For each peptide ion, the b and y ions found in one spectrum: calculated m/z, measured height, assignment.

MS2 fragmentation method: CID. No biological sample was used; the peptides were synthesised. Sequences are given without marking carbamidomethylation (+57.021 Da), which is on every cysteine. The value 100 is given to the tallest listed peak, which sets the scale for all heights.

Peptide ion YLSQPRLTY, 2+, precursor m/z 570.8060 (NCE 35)
-----
- 182.081 <5> y1
- 277.155 <37> b2
- 283.129 <5> y2
- 364.187 <8> b3
- 389.216 <1> y6²⁺
- 432.732 <4> y7²⁺
- 480.269 <22> b8²⁺
- 489.274 <4> y8²⁺
- 492.245 <21> b4
- 552.314 <9> y4
- 649.367 <87> y5
- 745.399 <2> b6
- 777.425 <11> y6
- 858.483 <7> b7
- 864.457 <100> y7
- 959.531 <10> b8
- 977.541 <2> y8
-----

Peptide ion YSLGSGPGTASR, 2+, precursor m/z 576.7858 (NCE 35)
-----
- 175.119 <2> y1
- 251.103 <11> b2
- 262.151 <7> y2
- 294.659 <2> y6²⁺
- 333.188 <15> y3
- 364.187 <2> b3
- 366.685 <5> y8²⁺
- 395.196 <5> y9²⁺
- 421.208 <9> b4
- 434.236 <8> y4
- 451.738 <100> y10²⁺
- 491.257 <6> y5
- 495.254 <13> y11²⁺
- 508.240 <11> b5
- 565.262 <8> b6
- 588.310 <55> y6
- 645.331 <74> y7
- 732.363 <43> y8
- 789.385 <90> y9
- 820.384 <3> b9
- 891.421 <2> b10
- 902.469 <26> y10
- 978.453 <1> b11
- 989.501 <5> y11
-----

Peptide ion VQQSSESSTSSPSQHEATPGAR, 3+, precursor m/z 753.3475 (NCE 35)
-----
- 228.134 <5> b2
- 356.193 <5> b3
- 400.230 <5> y4
- 419.712 <1> y8²⁺
- 443.225 <2> b4
- 501.278 <2> y5
- 530.257 <2> b5
- 572.315 <4> y6
- 575.784 <21> y11²⁺
- 619.300 <15> y12²⁺
- 659.299 <6> b6
- 662.816 <9> y13²⁺
- 701.358 <2> y7
- 713.339 <9> y14²⁺
- 800.372 <32> y16²⁺
- 833.364 <3> b8
- 838.417 <2> y8
- 864.893 <15> y17²⁺
- 908.409 <23> y18²⁺
- 929.906 <2> b18²⁺
- 934.411 <3> b9
- 951.925 <50> y19²⁺
- 1006.943 <38> b20²⁺
- 1015.954 <100> y20²⁺
- 1021.443 <1> b10
- 1042.462 <2> b21²⁺
- 1108.475 <3> b11
- 1150.560 <2> y11
-----

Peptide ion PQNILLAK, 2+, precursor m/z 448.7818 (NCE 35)
-----
- 147.113 <11> y1
- 218.150 <18> y2
- 226.119 <33> b2
- 279.205 <40> y5²⁺
- 331.234 <12> y3
- 336.226 <4> y6²⁺
- 340.162 <14> b3
- 400.255 <5> y7²⁺
- 444.318 <4> y4
- 453.246 <5> b4
- 557.402 <12> y5
- 566.330 <14> b5
- 671.445 <100> y6
- 679.414 <12> b6
- 750.451 <12> b7
- 799.504 <32> y7
-----

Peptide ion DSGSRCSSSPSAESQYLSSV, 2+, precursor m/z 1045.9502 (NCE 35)
-----
- 405.234 <4> y4
- 503.221 <5> b5
- 568.298 <10> y5
- 663.252 <5> b6
- 696.356 <4> y6
- 750.284 <13> b7
- 762.305 <4> b15²⁺
- 783.388 <15> y7
- 837.316 <38> b8
- 843.837 <24> b16²⁺
- 872.894 <4> y16²⁺
- 900.379 <90> b17²⁺
- 912.431 <13> y8
- 916.410 <10> y17²⁺
- 924.348 <100> b9
- 943.895 <61> b18²⁺
- 944.921 <22> y18²⁺
- 983.468 <6> y9
- 987.411 <31> b19²⁺
- 988.437 <8> y19²⁺
- 1021.400 <4> b10
- 1108.432 <15> b11
- 1167.553 <87> y11
- 1179.469 <29> b12
- 1254.585 <27> y12
- 1308.512 <51> b13
- 1341.617 <7> y13
- 1395.544 <13> b14
- 1428.649 <4> y14
- 1523.603 <33> b15
- 1588.680 <4> y15
- 1686.666 <23> b16
- 1799.750 <8> b17
-----

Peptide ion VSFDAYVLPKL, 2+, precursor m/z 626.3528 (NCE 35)
-----
- 187.108 <3> b2
- 260.197 <11> y2
- 334.176 <2> b3
- 357.250 <100> y3
- 449.203 <9> b4
- 470.334 <77> y4
- 520.240 <8> b5
- 533.303 <21> y9²⁺
- 560.805 <3> b10²⁺
- 569.402 <25> y5
- 576.819 <3> y10²⁺
- 683.304 <14> b6
- 732.465 <23> y6
- 782.372 <33> b7
- 803.503 <12> y7
- 895.456 <53> b8
- 918.529 <17> y8
- 992.509 <5> b9
- 1065.598 <29> y9
- 1120.604 <2> b10
- 1152.630 <6> y10
-----

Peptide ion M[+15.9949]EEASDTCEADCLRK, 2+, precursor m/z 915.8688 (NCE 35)
-----
- 277.085 <4> b2
- 303.214 <5> y2
- 406.128 <22> b3
- 416.298 <5> y3
- 477.165 <12> b4
- 564.197 <4> b5
- 576.329 <99> y4
- 634.274 <8> y10²⁺
- 677.790 <6> y11²⁺
- 679.224 <27> b6
- 691.356 <26> y5
- 713.308 <32> y12²⁺
- 762.393 <48> y6
- 777.830 <27> y13²⁺
- 780.272 <7> b7
- 842.816 <5> b14²⁺
- 891.435 <27> y7
- 940.302 <1> b8
- 1051.466 <25> y8
- 1069.345 <9> b9
- 1140.382 <4> b10
- 1152.514 <100> y9
- 1255.409 <40> b11
- 1267.541 <23> y10
- 1354.573 <34> y11
- 1415.440 <3> b12
- 1425.610 <31> y12
- 1554.652 <7> y13
-----

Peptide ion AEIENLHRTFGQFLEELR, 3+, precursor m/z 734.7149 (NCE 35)
-----
- 288.203 <12> y2
- 314.171 <6> b3
- 330.190 <2> y5²⁺
- 403.724 <2> y6²⁺
- 404.203 <1> b7²⁺
- 417.246 <11> y3
- 443.214 <3> b4
- 482.254 <17> b8²⁺
- 496.264 <3> y8²⁺
- 532.778 <20> b9²⁺
- 546.288 <24> y4
- 557.257 <8> b5
- 606.312 <22> b10²⁺
- 620.322 <6> y10²⁺
- 634.823 <12> b11²⁺
- 659.372 <31> y5
- 670.341 <19> b6
- 698.373 <87> y11²⁺
- 766.902 <100> y12²⁺
- 772.386 <15> b13²⁺
- 806.441 <28> y6
- 807.400 <35> b7
- 823.444 <34> y13²⁺
- 828.928 <23> b14²⁺
- 880.466 <80> y14²⁺
- 893.450 <21> b15²⁺
- 934.499 <8> y7
- 944.987 <78> y15²⁺
- 957.971 <36> b16²⁺
- 963.501 <8> b8
- 991.521 <36> y8
- 1001.529 <81> y16²⁺
- 1014.513 <7> b17²⁺
- 1064.548 <3> b9
- 1066.050 <3> y17²⁺
- 1138.589 <10> y9
- 1211.617 <2> b10
- 1239.637 <10> y10
- 1268.638 <1> b11
-----

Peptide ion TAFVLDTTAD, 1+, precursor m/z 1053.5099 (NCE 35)
-----
- 320.160 <2> b3
- 419.229 <4> b4
- 522.204 <4> y5
- 532.313 <13> b5
- 635.288 <15> y6
- 647.340 <25> b6
- 734.357 <7> y7
- 748.388 <44> b7
- 849.435 <76> b8
- 881.425 <13> y8
- 920.472 <100> b9
- 952.462 <2> y9
-----

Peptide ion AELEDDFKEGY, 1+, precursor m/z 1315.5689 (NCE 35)
-----
- 443.214 <2> b4
- 496.240 <19> y4
- 558.241 <4> b5
- 643.309 <26> y5
- 673.268 <8> b6
- 758.336 <14> y6
- 820.336 <27> b7
- 873.362 <11> y7
- 948.431 <11> b8
- 1002.405 <4> y8
- 1077.474 <100> b9
- 1115.489 <26> y9
- 1134.495 <38> b10
-----

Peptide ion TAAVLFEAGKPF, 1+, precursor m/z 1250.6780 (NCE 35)
-----
- 391.234 <4> y3
- 448.255 <4> y4
- 456.282 <11> b5
- 519.293 <16> y5
- 603.350 <28> b6
- 648.335 <11> y6
- 732.393 <56> b7
- 795.404 <11> y7
- 803.430 <85> b8
- 860.451 <74> b9
- 908.488 <11> y8
- 988.546 <100> b10
- 1007.556 <6> y9
- 1078.593 <6> y10
- 1085.599 <26> b11
-----

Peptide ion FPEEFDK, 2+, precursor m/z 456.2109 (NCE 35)
-----
- 147.113 <7> y1
- 245.128 <29> b2
- 262.140 <11> y2
- 374.171 <64> b3
- 409.208 <21> y3
- 503.214 <11> b4
- 538.251 <18> y4
- 650.282 <7> b5
- 667.293 <100> y5
- 764.346 <96> y6
- 765.309 <64> b6
-----

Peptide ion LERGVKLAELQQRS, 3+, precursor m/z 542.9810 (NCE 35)
-----
- 316.180 <9> y5²⁺
- 342.214 <9> b6²⁺
- 390.210 <78> y3
- 399.235 <52> b3
- 416.220 <13> y7²⁺
- 434.274 <30> b8²⁺
- 456.257 <9> b4
- 472.762 <9> y8²⁺
- 498.795 <35> b9²⁺
- 518.268 <57> y4
- 555.325 <43> b5
- 614.854 <4> y11²⁺
- 619.367 <9> b11²⁺
- 631.352 <61> y5
- 683.420 <43> b6
- 757.426 <4> y13²⁺
- 760.395 <43> y6
- 761.447 <100> b13²⁺
- 796.504 <13> b7
- 831.432 <43> y7
- 867.541 <4> b8
- 944.516 <4> y8
-----